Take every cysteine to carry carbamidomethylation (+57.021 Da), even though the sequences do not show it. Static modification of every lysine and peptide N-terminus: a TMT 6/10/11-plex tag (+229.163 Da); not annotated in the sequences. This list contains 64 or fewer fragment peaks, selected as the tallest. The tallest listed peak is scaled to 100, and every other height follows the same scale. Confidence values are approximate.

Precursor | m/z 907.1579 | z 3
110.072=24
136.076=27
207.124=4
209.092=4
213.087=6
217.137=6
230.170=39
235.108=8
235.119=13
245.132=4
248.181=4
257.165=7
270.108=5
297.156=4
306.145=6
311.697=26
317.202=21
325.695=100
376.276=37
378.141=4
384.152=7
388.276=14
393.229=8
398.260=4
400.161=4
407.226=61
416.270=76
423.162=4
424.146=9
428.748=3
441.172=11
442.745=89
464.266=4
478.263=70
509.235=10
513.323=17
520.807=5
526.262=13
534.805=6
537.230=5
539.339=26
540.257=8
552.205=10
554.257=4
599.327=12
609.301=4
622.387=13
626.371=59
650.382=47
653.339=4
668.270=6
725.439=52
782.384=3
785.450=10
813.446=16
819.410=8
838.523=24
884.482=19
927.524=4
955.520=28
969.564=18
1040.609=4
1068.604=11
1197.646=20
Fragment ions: y1 (376.276), y2 (539.339), y3 (626.371), y4 (725.439), y5 (838.523), y6 (969.564), b1 (317.202), b2 (416.270), b3 (513.323), b4 (650.382), b4^2 (325.695), b5 (813.446), b5^2 (407.226), b6 (884.482), b6^2 (442.745), b7 (955.520), b7^2 (478.263), b8 (1068.604), b8^2 (534.805), b9 (1197.646), b9^2 (599.327), b14^2 (819.410), b2-18 (398.260), b13-17^2 (782.384), a2 (388.276), a4 (622.387), a5 (785.450), a7 (927.524), a8 (1040.609), internal PH-28 (207.124), internal PD (213.087), internal LM-28 (217.137), internal YA (235.108), internal PH (235.119), internal LM (245.132), internal PDG (270.108), internal YAA (306.145), internal PDGN (384.152), internal PDGNG (441.172), internal PHYAA (540.257), internal PDGNGL (554.257), internal PHYAAI (653.339), H immonium (110.072), Y immonium (136.076), tag ion (230.170)
Proposed sequence: SVPHYAAIEPDGNGLMIVSYK
Confidence in the match: high, 99%
Modified residues: only the fixed ones; Chemical formula: C118[13C]8H197N27[15N]2O35S; Error: +2.3 ppm; Explained intensity: 89%; Backbone bonds with an ion: 16 of 20; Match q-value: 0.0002; Protein's organism: Homo sapiens; Precursor neutral mass: 2718.452 Da; Order taken from the database: P10-G14

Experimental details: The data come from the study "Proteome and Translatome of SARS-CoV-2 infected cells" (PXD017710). The biological material was derived from Homo sapiens. Conditions of this sample: run type: fraction series; material: cells; fraction: 5. The protease used was trypsin. Mass spectrometer: Q Exactive HF. Fragmentation method: HCD.